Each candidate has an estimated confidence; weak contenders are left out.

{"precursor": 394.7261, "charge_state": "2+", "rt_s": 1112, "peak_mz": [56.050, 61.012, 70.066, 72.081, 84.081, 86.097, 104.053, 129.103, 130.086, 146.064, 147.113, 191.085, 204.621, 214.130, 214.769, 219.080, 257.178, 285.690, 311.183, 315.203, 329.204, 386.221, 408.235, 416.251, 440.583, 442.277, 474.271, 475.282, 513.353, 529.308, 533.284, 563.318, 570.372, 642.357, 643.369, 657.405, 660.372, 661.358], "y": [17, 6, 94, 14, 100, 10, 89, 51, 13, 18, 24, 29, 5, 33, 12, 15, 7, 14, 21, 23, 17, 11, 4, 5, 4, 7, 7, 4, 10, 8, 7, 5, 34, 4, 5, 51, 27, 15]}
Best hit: MSGPIRK
Confidence in the match: 95%
Elemental formula: C33H61N11O9S
Precursor mass error: +0.3 ppm
Share of listed intensity explained: 68%
Bond coverage: 4 of 6
From protein: Transcriptional regulator ATRX (Atrx, Q61687)
Species: Mus musculus
Peak assignments:
70.066  imm P
84.081  imm K-17
86.097  imm L/I
104.053  imm M
129.103  y(1)-18
130.086  y(1)-17
147.113  y(1)
191.085  a(2)
219.080  b(2)
257.178  y(4)^2
285.690  y(5)^2
329.204  y(6)^2
513.353  y(4)
570.372  y(5)
657.405  y(6)

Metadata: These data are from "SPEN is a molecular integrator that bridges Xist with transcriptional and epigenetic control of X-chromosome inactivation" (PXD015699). Sample: Mus musculus. Experimental condition: material: nuclear extract; extract: GFP-trap immunoprecipitate. Protease for the digest: trypsin. Acquisition: HCD on Q Exactive HF-X.